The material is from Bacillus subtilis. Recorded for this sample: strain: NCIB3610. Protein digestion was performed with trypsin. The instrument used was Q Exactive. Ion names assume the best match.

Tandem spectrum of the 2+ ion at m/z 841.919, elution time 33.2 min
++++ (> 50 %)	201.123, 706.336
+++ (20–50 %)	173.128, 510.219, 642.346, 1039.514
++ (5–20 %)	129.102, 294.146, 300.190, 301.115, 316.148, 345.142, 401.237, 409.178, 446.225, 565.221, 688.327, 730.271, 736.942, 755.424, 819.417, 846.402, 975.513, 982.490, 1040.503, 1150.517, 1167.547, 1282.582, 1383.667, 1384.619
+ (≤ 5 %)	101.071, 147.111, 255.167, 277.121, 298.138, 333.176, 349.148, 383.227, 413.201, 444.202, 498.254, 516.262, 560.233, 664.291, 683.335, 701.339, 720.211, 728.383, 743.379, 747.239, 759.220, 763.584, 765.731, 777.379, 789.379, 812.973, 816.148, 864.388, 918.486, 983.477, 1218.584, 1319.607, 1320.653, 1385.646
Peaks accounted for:
147.11,y1
294.15,y2
409.18,y3
510.22,y4
706.34,y6
819.42,y7
982.49,y8
1039.51,y9
1167.55,y10
1282.58,y11
1383.67,y12
201.12,b2
300.19,b3
401.24,b4
516.26,b5
701.34,b7
864.39,b8
129.10,y1-18
277.12,y2-17
642.35,y6-64
688.33,y6-18
755.42,y7-64
918.49,y8-64
975.51,y9-64
1150.52,y10-17
789.38,y14-18^2
383.23,b4-18
498.25,b5-18
683.34,b7-18
846.40,b8-18
173.13,a2
298.14,internal VTD-18
301.12,internal DQG
316.15,internal VTD
349.15,internal QGY
413.20,internal PVTD
444.20,internal VTDQ
560.23,internal PVTDM[+15.9949]
101.07,Q immonium
Assignment: SIVTDQGYIPVTDM[+15.9949]K [0.99]
Modified residues: oxidation on M14
Elemental formula: C73H119N17O26S
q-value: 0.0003
Order not fixed by the main ion series: S1-I2, P10-V11